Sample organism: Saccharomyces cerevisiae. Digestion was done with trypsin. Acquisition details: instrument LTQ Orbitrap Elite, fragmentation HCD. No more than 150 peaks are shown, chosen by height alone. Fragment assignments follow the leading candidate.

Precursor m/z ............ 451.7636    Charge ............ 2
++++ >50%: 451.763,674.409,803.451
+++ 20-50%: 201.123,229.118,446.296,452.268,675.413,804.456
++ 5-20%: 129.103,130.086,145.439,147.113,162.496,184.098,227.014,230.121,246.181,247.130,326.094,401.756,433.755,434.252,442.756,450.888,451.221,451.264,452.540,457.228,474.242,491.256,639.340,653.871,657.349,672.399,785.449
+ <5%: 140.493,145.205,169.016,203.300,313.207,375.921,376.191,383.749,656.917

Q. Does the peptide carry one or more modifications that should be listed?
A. Yes, as follows: succinylation on K3.

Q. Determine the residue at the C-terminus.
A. It is lysine (K).

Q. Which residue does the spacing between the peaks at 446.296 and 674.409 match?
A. Between the peaks lies a gap of 228.113, matching lysine (K) with succinylation, for which the residue mass is 228.111.

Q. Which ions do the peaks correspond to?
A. 147.113 -> y1, 246.181 -> y2, 446.296 -> y4, 674.409 -> y5, 803.451 -> y6, 229.118 -> b2, 457.228 -> b3, 657.349 -> b5, 129.103 -> y1-18, 130.086 -> y1-17, 785.449 -> y6-18, 639.340 -> b5-18, 201.123 -> a2, 442.756 -> p-18^2+, 451.763 -> p^2+, 230.121 -> b2 isotope, 452.268 -> p^2+ isotope, 675.413 -> y5 isotope, 804.456 -> y6 isotope

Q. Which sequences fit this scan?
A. VEK(+100.02)SIVK
Conf.: almost certain, 99%
Close rivals: none close

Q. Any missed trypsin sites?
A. Missed sites: 0.

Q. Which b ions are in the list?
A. b2, b3 and b5.

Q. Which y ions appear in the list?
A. y1, y2, y4, y5 and y6.